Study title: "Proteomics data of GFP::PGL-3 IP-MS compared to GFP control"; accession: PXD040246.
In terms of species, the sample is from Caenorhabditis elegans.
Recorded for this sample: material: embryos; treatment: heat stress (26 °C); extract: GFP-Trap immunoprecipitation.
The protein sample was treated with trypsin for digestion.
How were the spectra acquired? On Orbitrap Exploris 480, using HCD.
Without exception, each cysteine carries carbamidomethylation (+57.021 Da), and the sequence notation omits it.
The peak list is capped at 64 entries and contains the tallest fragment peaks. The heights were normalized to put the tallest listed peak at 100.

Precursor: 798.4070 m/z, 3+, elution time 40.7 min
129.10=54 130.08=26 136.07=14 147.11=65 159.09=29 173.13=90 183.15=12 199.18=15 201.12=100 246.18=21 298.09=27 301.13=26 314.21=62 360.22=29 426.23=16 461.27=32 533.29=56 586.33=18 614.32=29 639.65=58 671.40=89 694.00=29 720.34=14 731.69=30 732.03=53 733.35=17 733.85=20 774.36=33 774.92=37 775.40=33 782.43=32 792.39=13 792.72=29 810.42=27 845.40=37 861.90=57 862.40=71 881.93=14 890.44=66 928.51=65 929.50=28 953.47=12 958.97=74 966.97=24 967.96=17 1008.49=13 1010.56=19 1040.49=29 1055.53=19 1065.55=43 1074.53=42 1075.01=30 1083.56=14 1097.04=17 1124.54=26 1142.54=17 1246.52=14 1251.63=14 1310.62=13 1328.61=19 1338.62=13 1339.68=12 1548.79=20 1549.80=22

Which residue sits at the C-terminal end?
Lysine, symbol K.

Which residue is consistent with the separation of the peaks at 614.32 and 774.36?
The spacing comes out at 160.04. That corresponds to cysteine (C) with carbamidomethylation, residue mass 160.03.

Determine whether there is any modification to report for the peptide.
No, none to report.

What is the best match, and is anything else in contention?
SILYHCAPLSWHEQPITNVK [firm]

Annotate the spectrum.
y1 147.11
y2 246.18
y3 360.22
y4 461.27
y6 671.40
y8 928.51
y9 1065.55
y9^2 533.29
y10 1251.63
y13 1548.79
y13^2 774.92
y14^2 810.42
y15^2 890.44
y16^2 958.97
y17^2 1040.49
y18^2 1097.04
b2 201.12
b3 314.21
b5 614.32
b6 774.36
b7 845.40
b9 1055.53
b10 1142.54
b11 1328.61
b12^2 733.35
b14^2 861.90
b16^2 966.97
b18^2 1074.53
y1-18 129.10
y1-17 130.08
y7-17 782.43
y15-17^2 881.93
b10-18 1124.54
b11-18 1310.62
b17-18^2 1008.49
a2 173.13
a5 586.33
precursor-18^3 792.39
precursor-17^3 792.72
int HC 298.09
int YH 301.13
int PITN 426.23
imm(Y) 136.07
imm(W) 159.09
b12^2 iso1 733.85
y13 iso1 1549.80

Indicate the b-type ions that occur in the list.
b2, b3, b5, b6, b7, b9, b10, b11, b12, b14, b16 and b18.

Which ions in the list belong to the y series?
y1, y2, y3, y4, y6, y8, y9, y10, y13, y14, y15, y16, y17 and y18.

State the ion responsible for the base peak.
m/z 201.12 is assigned as b2, that is, the first 2 residues (SI), charge 1+.

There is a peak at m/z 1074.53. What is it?
That peak, m/z 1074.53, is b18^2: the first 18 residues (SILYHCAPLSWHEQPITN), charge 2+.